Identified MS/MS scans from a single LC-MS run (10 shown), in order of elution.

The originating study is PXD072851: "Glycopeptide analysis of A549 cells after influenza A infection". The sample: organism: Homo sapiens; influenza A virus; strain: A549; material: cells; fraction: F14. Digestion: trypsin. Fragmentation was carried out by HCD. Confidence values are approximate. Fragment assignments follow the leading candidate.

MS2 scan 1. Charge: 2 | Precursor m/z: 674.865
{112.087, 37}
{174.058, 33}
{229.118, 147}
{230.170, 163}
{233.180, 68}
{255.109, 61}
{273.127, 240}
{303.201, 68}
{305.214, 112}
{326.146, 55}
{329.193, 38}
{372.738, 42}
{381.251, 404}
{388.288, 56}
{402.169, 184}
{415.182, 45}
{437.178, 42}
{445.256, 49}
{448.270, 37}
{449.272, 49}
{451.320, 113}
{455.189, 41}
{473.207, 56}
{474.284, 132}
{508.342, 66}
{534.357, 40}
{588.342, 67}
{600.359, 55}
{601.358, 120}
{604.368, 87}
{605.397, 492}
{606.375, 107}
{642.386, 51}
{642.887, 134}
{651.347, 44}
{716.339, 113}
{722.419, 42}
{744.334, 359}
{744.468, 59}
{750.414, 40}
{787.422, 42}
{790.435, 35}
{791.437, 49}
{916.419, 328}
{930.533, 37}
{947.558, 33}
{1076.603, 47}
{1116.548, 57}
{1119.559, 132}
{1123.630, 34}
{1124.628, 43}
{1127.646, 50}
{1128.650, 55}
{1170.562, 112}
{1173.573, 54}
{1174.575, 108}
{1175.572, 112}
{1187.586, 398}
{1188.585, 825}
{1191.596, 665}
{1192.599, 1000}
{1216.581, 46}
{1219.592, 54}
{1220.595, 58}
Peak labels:
- 451.320: y1+
- 508.342: y2+
- 605.397: y3+
- 381.251: y4++
- 947.558: y6+
- 474.284: y6++
- 1076.603: y7+
- 588.342: y8++
- 174.058: b1+
- 273.127: b2+
- 402.169: b3+
- 473.207: b4+
- 744.334: b6+
- 744.468: y4-NH3+
- 372.738: y4-NH3++
- 930.533: y6-NH3+
- 716.339: a6+
- 415.182: int VEAD
- 112.087: imm R-NH3
- 305.214: tag ion
Proposed sequence: (+42.01)-MVEADRPGK(+304.21)
Match confidence: 99%

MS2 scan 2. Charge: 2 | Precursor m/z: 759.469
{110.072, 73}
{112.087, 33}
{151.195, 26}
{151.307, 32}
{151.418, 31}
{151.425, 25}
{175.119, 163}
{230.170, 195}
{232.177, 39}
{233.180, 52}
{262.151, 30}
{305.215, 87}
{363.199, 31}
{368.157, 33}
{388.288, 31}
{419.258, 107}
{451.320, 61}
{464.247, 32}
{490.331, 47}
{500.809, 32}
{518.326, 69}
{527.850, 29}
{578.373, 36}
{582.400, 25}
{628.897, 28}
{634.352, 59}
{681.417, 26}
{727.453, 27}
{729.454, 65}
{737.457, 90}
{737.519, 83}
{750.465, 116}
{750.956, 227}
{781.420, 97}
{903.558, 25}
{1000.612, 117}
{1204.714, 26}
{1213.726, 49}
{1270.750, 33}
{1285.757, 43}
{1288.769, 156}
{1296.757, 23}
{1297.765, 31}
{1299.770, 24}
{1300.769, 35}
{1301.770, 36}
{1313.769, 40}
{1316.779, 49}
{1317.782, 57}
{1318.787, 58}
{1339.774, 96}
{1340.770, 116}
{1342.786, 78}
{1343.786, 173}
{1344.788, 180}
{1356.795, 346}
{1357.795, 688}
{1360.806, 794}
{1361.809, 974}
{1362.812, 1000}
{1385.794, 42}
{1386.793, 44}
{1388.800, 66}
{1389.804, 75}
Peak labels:
- 175.119: y1+
- 262.151: y2+
- 363.199: y3+
- 464.247: y4+
- 634.352: y6+
- 781.420: y7+
- 737.519: b1+
- 527.850: b4++
- 578.373: b5++
- 628.897: b6++
- 750.465: prec-H2O++
- 750.956: prec-NH3++
- 112.087: imm R-NH3
- 305.215: tag ion
Proposed sequence: (+304.21)-K(+304.21)FGLTTSR
Match confidence: 90%

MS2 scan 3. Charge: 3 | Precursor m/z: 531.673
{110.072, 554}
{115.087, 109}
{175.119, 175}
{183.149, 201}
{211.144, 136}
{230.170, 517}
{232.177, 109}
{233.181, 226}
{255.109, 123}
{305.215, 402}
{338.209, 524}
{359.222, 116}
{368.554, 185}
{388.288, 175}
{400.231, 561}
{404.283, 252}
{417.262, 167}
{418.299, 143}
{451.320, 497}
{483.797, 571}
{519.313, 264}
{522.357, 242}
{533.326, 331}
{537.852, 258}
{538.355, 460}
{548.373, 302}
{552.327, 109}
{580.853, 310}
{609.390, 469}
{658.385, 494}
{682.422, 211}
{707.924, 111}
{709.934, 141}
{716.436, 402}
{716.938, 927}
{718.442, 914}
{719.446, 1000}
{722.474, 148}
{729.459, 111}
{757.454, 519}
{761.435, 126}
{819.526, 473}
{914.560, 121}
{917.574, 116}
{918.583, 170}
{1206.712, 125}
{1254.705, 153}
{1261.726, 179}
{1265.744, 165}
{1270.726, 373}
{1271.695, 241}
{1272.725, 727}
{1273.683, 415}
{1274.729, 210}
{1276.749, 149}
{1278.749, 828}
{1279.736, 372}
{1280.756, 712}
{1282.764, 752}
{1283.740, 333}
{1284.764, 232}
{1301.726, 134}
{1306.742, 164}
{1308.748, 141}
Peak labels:
- 451.320: y1+
- 538.355: y2+
- 609.390: y3+
- 722.474: y4+
- 819.526: y5+
- 537.852: y7++
- 404.283: b1+
- 519.313: b2+
- 338.209: b3++
- 658.385: b3-NH3+
- 757.454: b4-NH3+
- 305.215: tag ion
Proposed sequence: (+304.21)-VDRVPLASK(+304.21)
Match confidence: 99%

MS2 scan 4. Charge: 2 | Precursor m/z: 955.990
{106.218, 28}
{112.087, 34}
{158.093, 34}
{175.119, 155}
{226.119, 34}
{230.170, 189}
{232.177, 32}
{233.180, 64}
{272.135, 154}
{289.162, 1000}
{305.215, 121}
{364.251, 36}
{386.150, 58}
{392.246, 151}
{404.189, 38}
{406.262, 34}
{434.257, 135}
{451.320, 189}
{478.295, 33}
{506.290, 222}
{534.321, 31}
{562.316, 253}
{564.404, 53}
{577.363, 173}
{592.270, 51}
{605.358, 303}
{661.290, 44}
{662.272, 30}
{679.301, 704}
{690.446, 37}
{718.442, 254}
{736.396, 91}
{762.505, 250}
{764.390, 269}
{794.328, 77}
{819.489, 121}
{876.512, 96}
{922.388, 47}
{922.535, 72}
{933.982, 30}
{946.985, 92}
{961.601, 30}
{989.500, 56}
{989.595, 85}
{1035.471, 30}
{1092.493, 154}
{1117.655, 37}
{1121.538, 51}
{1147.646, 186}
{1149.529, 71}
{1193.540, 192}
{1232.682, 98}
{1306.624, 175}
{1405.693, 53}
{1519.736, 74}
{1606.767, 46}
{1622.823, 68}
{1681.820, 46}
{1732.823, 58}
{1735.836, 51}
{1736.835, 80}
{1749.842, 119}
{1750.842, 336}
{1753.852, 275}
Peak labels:
- 175.119: y1+
- 289.162: y2+
- 404.189: y3+
- 592.270: y5+
- 679.301: y6+
- 794.328: y7+
- 922.388: y8+
- 1035.471: y9+
- 1092.493: y10+
- 1193.540: y11+
- 1306.624: y12+
- 1405.693: y13+
- 1519.736: y14+
- 392.246: b1+
- 506.290: b2+
- 605.358: b3+
- 718.442: b4+
- 819.489: b5+
- 876.512: b6+
- 989.595: b7+
- 1117.655: b8+
- 1232.682: b9+
- 1622.823: b13+
- 158.093: y1-NH3+
- 272.135: y2-NH3+
- 661.290: y6-H2O+
- 662.272: y6-NH3+
- 364.251: a1+
- 478.295: a2+
- 577.363: a3+
- 690.446: a4+
- 961.601: a7+
- 946.985: prec-H2O++
- 112.087: imm R-NH3
- 305.215: tag ion
Proposed sequence: (+304.21)-SNVLTGLQDSSTDNR
Match confidence: 99%

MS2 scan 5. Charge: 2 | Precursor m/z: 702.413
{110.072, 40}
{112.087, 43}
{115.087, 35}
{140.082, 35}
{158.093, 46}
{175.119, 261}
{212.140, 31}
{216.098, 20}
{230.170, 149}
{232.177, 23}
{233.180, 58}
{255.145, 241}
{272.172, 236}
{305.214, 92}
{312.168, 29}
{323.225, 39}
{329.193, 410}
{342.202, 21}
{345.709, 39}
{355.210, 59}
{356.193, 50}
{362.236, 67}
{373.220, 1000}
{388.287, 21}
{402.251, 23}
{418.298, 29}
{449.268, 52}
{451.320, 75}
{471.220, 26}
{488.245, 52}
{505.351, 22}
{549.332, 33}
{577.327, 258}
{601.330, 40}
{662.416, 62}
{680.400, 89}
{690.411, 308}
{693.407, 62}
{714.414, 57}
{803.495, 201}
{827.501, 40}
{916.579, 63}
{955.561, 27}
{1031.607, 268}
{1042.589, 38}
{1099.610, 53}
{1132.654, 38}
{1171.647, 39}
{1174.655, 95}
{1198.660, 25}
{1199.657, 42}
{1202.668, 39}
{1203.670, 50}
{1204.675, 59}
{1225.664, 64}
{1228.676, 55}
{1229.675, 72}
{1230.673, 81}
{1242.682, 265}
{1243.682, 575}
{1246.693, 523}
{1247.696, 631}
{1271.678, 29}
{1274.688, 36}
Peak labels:
- 175.119: y1+
- 272.172: y2+
- 373.220: y3+
- 488.245: y4+
- 601.330: y5+
- 714.414: y6+
- 827.501: y7+
- 955.561: y8+
- 1042.589: y9+
- 362.236: b1+
- 449.268: b2+
- 577.327: b3+
- 690.411: b4+
- 803.495: b5+
- 916.579: b6+
- 1031.607: b7+
- 1132.654: b8+
- 158.093: y1-NH3+
- 255.145: y2-NH3+
- 355.210: y3-H2O+
- 356.193: y3-NH3+
- 471.220: y4-NH3+
- 549.332: a3+
- 662.416: a4+
- 693.407: prec-H2O++
- 216.098: int SQ
- 342.202: int LLD
- 112.087: imm R-NH3
- 305.214: tag ion
Proposed sequence: (+304.21)-GSQILLDTPR
Match confidence: 99%

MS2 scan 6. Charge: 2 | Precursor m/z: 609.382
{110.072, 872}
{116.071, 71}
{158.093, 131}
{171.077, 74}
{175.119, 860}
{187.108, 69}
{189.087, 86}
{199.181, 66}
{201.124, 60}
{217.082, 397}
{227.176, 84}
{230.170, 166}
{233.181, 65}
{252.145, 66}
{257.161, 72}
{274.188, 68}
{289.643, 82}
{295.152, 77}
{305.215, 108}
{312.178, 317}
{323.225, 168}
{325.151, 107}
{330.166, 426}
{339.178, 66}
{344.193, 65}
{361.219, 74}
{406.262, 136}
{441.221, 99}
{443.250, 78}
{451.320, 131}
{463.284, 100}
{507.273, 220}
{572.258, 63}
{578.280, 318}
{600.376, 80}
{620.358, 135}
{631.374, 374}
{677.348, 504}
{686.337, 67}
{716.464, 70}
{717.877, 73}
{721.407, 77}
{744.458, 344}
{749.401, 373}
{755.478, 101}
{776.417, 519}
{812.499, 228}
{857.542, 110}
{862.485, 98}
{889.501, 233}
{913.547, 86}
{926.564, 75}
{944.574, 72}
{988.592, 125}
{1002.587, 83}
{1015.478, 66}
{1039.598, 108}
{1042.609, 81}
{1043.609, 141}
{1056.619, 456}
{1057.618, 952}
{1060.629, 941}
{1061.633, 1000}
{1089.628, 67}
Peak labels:
- 175.119: y1+
- 274.188: y2+
- 361.219: y3+
- 755.478: y7+
- 812.499: y8+
- 406.262: b1+
- 463.284: b2+
- 631.374: b4+
- 744.458: b5+
- 857.542: b6+
- 944.574: b7+
- 158.093: y1-NH3+
- 257.161: y2-NH3+
- 344.193: y3-NH3+
- 926.564: b7-H2O+
- 716.464: a5+
- 600.376: prec-H2O++
- 305.215: tag ion
Proposed sequence: (+304.21)-TGPALLSVR
Match confidence: 99%

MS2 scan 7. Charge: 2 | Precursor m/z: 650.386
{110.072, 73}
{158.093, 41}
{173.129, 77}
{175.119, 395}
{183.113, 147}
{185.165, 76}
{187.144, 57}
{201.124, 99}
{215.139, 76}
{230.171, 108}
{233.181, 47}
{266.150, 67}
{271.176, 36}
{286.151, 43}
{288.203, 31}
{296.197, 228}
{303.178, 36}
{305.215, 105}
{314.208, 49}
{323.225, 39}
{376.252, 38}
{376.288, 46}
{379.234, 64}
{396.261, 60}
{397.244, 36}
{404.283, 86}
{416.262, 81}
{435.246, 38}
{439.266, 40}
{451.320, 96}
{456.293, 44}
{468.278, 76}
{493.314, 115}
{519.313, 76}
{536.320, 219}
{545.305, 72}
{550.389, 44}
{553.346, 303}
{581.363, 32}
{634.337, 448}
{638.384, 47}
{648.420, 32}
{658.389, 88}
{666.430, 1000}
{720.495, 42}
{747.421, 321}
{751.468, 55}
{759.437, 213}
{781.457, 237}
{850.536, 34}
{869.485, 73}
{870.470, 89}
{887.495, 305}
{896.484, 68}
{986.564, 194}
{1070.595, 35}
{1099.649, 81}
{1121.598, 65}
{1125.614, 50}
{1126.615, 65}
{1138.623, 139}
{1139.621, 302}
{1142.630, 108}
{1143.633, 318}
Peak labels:
- 175.119: y1+
- 288.203: y2+
- 456.293: y4+
- 553.346: y5+
- 666.430: y6+
- 781.457: y7+
- 896.484: y8+
- 404.283: b1+
- 519.313: b2+
- 634.337: b3+
- 747.421: b4+
- 158.093: y1-NH3+
- 271.176: y2-NH3+
- 439.266: y4-NH3+
- 536.320: y5-NH3+
- 376.288: a1+
- 266.150: int PPA
- 379.234: int LPPA
- 305.215: tag ion
Proposed sequence: (+304.21)-VDDLPPALR
Match confidence: 99%

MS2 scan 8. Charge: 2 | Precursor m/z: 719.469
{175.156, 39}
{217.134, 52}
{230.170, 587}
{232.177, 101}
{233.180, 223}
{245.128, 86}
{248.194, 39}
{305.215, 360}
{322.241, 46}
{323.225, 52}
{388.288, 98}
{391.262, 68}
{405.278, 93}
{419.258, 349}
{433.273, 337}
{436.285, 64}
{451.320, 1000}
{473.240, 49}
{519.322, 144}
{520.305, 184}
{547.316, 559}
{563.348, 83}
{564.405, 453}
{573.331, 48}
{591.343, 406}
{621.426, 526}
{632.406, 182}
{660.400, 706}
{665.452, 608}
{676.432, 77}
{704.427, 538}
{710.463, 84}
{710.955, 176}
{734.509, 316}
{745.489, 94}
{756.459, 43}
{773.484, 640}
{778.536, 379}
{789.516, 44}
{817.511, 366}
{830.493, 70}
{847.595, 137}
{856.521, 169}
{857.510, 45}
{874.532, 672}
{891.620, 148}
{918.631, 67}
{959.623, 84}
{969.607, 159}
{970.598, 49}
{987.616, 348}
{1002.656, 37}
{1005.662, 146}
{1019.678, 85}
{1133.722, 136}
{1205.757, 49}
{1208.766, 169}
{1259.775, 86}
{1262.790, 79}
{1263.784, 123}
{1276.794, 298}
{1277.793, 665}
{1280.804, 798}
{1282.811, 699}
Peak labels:
- 451.320: y1+
- 564.405: y2+
- 621.426: y3+
- 734.509: y4+
- 847.595: y5+
- 918.631: y6+
- 1005.662: y7+
- 433.273: b1+
- 520.305: b2+
- 591.343: b3+
- 704.427: b4+
- 817.511: b5+
- 874.532: b6+
- 987.616: b7+
- 573.331: b3-H2O+
- 856.521: b6-H2O+
- 857.510: b6-NH3+
- 969.607: b7-H2O+
- 970.598: b7-NH3+
- 405.278: a1+
- 563.348: a3+
- 676.432: a4+
- 789.516: a5+
- 959.623: a7+
- 710.463: prec-H2O++
- 710.955: prec-NH3++
- 305.215: tag ion
Proposed sequence: (+304.21)-QSALLGLK(+304.21)
Match confidence: 99%

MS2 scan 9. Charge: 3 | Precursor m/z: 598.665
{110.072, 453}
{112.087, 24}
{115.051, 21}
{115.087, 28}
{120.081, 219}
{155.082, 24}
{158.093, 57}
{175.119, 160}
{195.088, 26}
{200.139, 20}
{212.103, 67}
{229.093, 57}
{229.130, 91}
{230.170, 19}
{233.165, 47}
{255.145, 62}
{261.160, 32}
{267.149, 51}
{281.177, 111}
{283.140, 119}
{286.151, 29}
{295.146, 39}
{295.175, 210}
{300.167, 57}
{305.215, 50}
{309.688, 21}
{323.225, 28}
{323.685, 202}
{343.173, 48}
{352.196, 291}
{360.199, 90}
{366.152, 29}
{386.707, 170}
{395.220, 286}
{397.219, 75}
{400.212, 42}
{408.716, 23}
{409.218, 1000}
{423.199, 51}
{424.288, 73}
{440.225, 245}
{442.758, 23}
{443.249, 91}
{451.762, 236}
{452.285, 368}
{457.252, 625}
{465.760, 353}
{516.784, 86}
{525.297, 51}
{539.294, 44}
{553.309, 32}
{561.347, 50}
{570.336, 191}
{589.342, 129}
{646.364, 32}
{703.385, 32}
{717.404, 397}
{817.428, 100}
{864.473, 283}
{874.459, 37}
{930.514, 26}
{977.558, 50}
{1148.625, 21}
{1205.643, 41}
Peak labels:
- 175.119: y1+
- 360.199: y4+
- 457.252: y5+
- 229.130: y5++
- 570.336: y6+
- 717.404: y7+
- 864.473: y8+
- 977.558: y9+
- 1148.625: y11+
- 1205.643: y12+
- 452.285: b1+
- 589.342: b2+
- 295.175: b2++
- 646.364: b3+
- 323.685: b3++
- 703.385: b4+
- 352.196: b4++
- 817.428: b5+
- 409.218: b5++
- 930.514: b6+
- 465.760: b6++
- 539.294: b7++
- 158.093: y1-NH3+
- 286.151: y3-NH3+
- 343.173: y4-NH3+
- 440.225: y5-NH3+
- 553.309: y6-NH3+
- 400.212: b5-H2O++
- 424.288: a1+
- 561.347: a2+
- 115.051: int GG
- 155.082: int PG
- 195.088: int HG
- 212.103: int PGG
- 229.093: int GGN
- 233.165: int LF-CO
- 261.160: int LF
- 267.149: int FF-CO
- 283.140: int PGGA
- 295.146: int FF
- 366.152: int HGGN
- 110.072: imm H
- 112.087: imm R-NH3
- 120.081: imm F
- 305.215: tag ion
Proposed sequence: (+304.21)-FHGGNLFFLPGGAR
Match confidence: 99%

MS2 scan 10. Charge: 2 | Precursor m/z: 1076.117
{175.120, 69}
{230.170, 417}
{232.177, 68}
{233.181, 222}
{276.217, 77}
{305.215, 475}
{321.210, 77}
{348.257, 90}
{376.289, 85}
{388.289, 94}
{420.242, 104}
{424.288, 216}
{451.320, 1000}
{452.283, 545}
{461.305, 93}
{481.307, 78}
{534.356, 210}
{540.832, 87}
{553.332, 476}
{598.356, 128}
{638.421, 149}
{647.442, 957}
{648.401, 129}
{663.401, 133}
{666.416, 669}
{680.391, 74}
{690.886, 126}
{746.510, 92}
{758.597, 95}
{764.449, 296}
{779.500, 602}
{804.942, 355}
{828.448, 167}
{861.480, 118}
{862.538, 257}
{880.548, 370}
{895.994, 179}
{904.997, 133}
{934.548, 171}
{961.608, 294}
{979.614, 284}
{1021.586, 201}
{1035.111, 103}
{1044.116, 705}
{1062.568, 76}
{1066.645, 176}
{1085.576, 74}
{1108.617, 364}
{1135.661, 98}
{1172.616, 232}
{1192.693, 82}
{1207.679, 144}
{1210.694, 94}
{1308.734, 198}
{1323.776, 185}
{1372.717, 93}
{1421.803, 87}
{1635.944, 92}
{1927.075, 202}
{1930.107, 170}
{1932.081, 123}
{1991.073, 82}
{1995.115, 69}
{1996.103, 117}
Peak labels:
- 451.320: y1+
- 598.356: y2+
- 828.448: y4+
- 1085.576: y7+
- 1172.616: y8+
- 452.283: b1+
- 553.332: b2+
- 666.416: b3+
- 779.500: b4+
- 880.548: b5+
- 979.614: b6+
- 1066.645: b7+
- 1210.694: b9+
- 1323.776: b10+
- 534.356: y2-CH4SO+
- 663.401: y3-CH4SO+
- 764.449: y4-CH4SO+
- 934.548: y6-CH4SO+
- 1021.586: y7-CH4SO+
- 1108.617: y8-CH4SO+
- 1207.679: y9-CH4SO+
- 1308.734: y10-CH4SO+
- 1635.944: y13-CH4SO+
- 648.401: b3-H2O+
- 862.538: b5-H2O+
- 961.608: b6-H2O+
- 1135.661: b8-H2O+
- 1192.693: b9-H2O+
- 424.288: a1+
- 638.421: a3+
- 1044.116: prec-CH4SO++
- 305.215: tag ion
Proposed sequence: (+304.21)-FTLLTVSSGITEM(+15.99)K(+304.21)
Match confidence: 99%